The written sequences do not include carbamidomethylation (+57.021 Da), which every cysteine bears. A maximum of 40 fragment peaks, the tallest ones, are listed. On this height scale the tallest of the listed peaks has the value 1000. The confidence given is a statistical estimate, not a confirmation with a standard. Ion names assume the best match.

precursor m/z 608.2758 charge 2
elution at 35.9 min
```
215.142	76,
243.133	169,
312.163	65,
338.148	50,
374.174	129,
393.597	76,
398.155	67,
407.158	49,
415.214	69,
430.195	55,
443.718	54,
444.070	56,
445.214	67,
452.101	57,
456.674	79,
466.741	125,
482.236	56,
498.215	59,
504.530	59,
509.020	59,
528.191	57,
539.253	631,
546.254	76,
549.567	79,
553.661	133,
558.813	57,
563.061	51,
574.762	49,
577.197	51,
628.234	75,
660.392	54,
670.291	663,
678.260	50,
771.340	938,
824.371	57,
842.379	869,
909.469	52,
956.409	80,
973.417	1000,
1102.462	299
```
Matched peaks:
mz,ion
482.236,y4
539.253,y5
670.291,y6
771.340,y7
842.379,y8
973.417,y9
1102.462,y10
243.133,b2
374.174,b3
445.214,b4
546.254,b5
824.371,y8-H2O
215.142,a2
ID: IEMATMGGYSR
Assignment confidence: high
Other candidates: none
Mods: none
Formula: C50H82N14O17S2
Calculated monoisotopic mass: 1214.5424 Da
Precursor mass error: -4.4 ppm
Bonds covered: 7 of 10
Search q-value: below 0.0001
From protein: Low-density lipoprotein receptor-related protein 2 (LRP2, F1N6H1)
Taxon: Bos taurus
Observed mass: 1214.537 Da

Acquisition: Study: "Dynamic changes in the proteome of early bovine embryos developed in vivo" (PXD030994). Sample source (organism): Bos taurus. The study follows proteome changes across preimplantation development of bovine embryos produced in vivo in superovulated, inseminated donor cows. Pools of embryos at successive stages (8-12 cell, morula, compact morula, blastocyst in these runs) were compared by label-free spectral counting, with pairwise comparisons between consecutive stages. Enzyme: trypsin. Measurements were performed with timsTOF Pro as the instrument.